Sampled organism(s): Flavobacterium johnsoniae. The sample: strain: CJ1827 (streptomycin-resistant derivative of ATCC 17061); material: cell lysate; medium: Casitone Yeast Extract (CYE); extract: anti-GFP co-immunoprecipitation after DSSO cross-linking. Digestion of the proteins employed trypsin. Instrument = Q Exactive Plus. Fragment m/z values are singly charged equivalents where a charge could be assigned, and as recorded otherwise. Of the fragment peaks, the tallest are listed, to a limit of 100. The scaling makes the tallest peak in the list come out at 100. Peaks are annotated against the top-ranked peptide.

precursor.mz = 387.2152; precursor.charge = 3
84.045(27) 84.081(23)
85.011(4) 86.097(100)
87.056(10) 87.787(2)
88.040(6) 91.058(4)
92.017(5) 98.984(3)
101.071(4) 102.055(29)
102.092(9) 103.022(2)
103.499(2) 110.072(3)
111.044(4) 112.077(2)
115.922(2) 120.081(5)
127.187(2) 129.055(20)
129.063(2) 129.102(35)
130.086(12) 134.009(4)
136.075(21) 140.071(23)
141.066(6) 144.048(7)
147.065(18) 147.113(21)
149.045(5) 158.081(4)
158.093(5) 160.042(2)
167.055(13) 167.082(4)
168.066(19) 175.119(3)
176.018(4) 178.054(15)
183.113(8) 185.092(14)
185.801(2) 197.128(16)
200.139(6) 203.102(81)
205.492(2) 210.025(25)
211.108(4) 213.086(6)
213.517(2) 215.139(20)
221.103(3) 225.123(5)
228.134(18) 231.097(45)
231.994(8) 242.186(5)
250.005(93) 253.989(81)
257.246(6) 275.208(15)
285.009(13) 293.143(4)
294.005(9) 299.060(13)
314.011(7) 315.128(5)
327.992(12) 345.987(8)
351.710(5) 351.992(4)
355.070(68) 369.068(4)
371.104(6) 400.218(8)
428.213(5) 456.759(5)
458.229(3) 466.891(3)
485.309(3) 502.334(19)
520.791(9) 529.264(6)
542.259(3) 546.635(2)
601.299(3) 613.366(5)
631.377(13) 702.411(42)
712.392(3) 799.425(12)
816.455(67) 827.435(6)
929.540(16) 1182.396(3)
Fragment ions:
84.05  imm. E-H2O
84.08  imm. K-NH3
86.10  imm. L/I
87.06  imm. N
102.06  imm. E
129.10  y1-H2O
130.09  y1-NH3
147.11  y1
203.10  a2
213.09  b2-H2O
231.10  b2
275.21  y2
315.13  int. NAE
351.71  y6++
400.22  y7-NH3++
428.21  int. EINA
456.76  y8-NH3++
458.23  b4
485.31  y4-NH3
502.33  y4
520.79  y9-H2O++
529.26  b5
613.37  y5-H2O
631.38  y5
702.41  y6
799.43  y7-NH3
816.46  y7
929.54  y8
Top hit: TEINAENLKK
ID confidence: 99%
Could also be: none
Modified residues: none
Backbone bonds with an ion: 7 of 9
Protein: T9SS C-terminal target domain-containing protein (SAMN05444388_104392, A0A1M5N246)
Residues whose order the peaks leave open: T1-E2, N7-L8